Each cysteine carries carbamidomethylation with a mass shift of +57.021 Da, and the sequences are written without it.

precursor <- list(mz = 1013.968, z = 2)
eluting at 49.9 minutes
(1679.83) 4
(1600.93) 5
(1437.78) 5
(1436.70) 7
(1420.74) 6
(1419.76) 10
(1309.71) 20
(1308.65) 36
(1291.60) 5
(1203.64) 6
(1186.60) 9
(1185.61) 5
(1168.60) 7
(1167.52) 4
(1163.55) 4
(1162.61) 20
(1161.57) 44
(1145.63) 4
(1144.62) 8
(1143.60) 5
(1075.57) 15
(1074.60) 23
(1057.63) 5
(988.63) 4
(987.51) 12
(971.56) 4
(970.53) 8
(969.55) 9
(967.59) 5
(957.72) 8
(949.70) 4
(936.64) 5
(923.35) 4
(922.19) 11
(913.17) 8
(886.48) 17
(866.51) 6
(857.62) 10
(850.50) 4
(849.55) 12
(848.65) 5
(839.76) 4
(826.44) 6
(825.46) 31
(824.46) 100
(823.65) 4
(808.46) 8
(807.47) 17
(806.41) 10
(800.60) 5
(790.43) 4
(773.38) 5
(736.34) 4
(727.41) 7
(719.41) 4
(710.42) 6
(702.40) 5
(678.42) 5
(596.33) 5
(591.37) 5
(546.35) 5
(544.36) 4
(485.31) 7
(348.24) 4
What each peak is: y3 = 348.24, y4 = 485.31, y6 = 727.41, y7 = 824.46, y8 = 987.51, y9 = 1074.60, y10 = 1161.57, y11 = 1308.65, y12 = 1436.70, y13^2 = 800.60, y14^2 = 857.62, y15^2 = 922.19, y16^2 = 957.72, b5 = 591.37, b6 = 719.41, b7 = 866.51, b10 = 1203.64, b14 = 1679.83, y5-NH3 = 596.33, y7-H2O = 806.41, y7-NH3 = 807.47, y8-H2O = 969.55, y10-H2O = 1143.60, y10-NH3 = 1144.62, y11-NH3 = 1291.60, y12-NH3 = 1419.76, y15-H2O^2 = 913.17, b6-NH3 = 702.40, b7-NH3 = 849.55, b10-H2O = 1185.61, b10-NH3 = 1186.60, y7-NH3 isotope = 808.46, y7 isotope = 825.46, b7-NH3 isotope = 850.50, y8 isotope = 988.63, y9 isotope = 1075.57, y10-NH3 isotope = 1145.63, y10 isotope = 1162.61, y11 isotope = 1309.71, y12-NH3 isotope = 1420.74, y12 isotope = 1437.78
Matches: {"LAENYQFSSYPNQHNSK": "almost certain"}
PTMs: none | Formula: C89H127N25O30 | Calculated mass: 2025.9181 Da | Intensity explained: 81% | Cleavages seen: 13 of 16 | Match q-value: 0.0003 | Organism: Mesomycoplasma hyopneumoniae | Residues whose order the peaks leave open: N12-Q13, N15-K17

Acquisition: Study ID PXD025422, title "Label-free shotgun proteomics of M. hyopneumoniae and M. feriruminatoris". Organisms in this study: Mesomycoplasma hyopneumoniae 232 and Mycoplasma feriruminatoris. The sample: strain: 232; material: cells; medium: Hayflick medium without glucose with 0.5% sodium pyruvate; time: 48 h growth. Digested with trypsin. Mass spectrometer LTQ Orbitrap Velos, fragmentation CID. The fragment scans are low resolution (about ±0.5 m/z).